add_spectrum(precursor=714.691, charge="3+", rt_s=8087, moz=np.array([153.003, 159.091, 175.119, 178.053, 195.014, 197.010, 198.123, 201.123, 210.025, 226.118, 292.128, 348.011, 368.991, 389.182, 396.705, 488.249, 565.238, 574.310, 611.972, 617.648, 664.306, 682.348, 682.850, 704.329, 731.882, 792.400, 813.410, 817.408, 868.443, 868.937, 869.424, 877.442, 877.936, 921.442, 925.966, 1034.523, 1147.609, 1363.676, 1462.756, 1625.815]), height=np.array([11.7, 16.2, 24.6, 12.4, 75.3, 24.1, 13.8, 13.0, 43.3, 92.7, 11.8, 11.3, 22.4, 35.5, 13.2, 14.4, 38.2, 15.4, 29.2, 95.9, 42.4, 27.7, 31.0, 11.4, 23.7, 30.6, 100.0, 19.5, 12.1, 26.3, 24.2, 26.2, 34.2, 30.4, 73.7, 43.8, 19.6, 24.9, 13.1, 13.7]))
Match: AGYPQYVSEILEKVTC(+57.02)ER (99%)
Formula: C94H148N24O31S; Share of listed intensity explained: 73%; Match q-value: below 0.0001; Protein: Leucine-rich PPR motif-containing protein, mitochondrial (LRPPRC, P42704); Protein positions: 315-332
Annotated peaks:
* 813.410 = y13++
* 617.648 = y15+++
* 226.118 = internal-PQ
* 925.966 = y15++
* 1034.523 = y8
* 664.306 = y5
* 565.238 = y4
* 389.182 = b4
* 877.936 = y14++ M+1
* 682.850 = y11++ M+1
* 792.400 = y6
* 921.442 = y7
* 682.348 = y11++
* 877.442 = y14++
* 1363.676 = y11
* 175.119 = y1
* 731.882 = y12++
* 1147.609 = y9
* 574.310 = y9++
* 488.249 = internal-PQYV
* 198.123 = internal-PQ-CO
* 1625.815 = y13
* 396.705 = y6++
* 1462.756 = y12
* 201.123 = internal-VT
* 292.128 = b3

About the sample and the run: Species in the dataset: Homo sapiens and Mus musculus. The peptides come from proteins digested with trypsin. Measured on Q Exactive.